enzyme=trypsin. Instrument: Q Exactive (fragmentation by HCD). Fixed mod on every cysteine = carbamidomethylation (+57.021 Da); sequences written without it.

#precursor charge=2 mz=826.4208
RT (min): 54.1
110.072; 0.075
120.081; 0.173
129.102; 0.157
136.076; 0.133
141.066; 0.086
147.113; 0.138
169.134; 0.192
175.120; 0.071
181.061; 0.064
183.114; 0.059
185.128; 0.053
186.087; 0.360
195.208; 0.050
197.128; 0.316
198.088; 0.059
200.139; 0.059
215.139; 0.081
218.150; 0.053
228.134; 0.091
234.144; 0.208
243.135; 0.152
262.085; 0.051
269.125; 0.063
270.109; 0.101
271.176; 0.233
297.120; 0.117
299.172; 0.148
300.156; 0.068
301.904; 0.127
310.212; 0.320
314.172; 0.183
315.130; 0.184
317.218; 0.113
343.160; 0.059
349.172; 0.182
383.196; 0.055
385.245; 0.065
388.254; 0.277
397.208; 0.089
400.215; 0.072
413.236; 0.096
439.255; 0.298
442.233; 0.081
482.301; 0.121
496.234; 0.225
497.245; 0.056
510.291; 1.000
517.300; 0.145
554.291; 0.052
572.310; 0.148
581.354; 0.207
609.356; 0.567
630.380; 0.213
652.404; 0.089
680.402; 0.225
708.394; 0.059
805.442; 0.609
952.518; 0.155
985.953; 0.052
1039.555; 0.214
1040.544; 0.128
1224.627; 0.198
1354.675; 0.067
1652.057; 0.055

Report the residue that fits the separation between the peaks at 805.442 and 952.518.
The separation is 147.076, consistent with phenylalanine (F) at residue mass 147.068.

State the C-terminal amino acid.
K, lysine.

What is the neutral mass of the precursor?
Using (m/z − 1.00728) × 2, the mass is 1650.827 Da.

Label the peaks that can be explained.
147.113	y1 +K
234.144	y2 +S
349.172	y3 +D
708.394	y6 +VLF
805.442	y7 +P
952.518	y8 +F
1039.555	y9 +S
1224.627	y11 +GQ
186.087	b3 +GGA
299.172	b4 +L
129.102	y1-H2O
271.176	a4
297.120	internal EGQ-H2O
300.156	internal LEG
310.212	internal PVL
314.172	internal ALE
315.130	internal EGQ
572.310	internal PVLFD
120.081	Imm-F

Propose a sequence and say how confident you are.
1. GGALEGQSFPVLFDSK	0.99

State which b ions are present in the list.
b3 and b4.

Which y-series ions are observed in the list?
y1, y2, y3, y6, y7, y8, y9 and y11.

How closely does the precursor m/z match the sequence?
The m/z should be 826.4199 in theory, so the error is +1.0 ppm.